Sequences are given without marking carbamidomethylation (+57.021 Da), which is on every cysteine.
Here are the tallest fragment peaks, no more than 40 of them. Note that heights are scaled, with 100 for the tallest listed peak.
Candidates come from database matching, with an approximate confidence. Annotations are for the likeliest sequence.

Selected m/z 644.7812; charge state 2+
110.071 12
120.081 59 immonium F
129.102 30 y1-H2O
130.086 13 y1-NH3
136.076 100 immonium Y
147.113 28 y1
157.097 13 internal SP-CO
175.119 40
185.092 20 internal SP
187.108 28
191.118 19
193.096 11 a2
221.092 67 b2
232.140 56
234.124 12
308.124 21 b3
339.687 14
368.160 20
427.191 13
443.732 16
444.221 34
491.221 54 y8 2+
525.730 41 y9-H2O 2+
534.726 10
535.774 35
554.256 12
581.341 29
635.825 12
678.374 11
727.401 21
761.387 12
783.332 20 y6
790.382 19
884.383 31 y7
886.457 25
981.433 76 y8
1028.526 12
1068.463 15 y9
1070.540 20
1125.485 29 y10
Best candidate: YGSPTNDMFEK (0.99)
Molecular formula: C56H81N13O20S | Calculated monoisotopic mass: 1287.5442 Da | Precursor mass error: +2.9 ppm | Bonds covered: 6 of 10 | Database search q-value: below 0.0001 | Precursor neutral mass: 1287.548 Da

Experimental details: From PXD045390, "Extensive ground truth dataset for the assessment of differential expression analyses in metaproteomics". Enzyme used for proteolysis: trypsin. Run on Orbitrap Exploris 480, fragmented with HCD.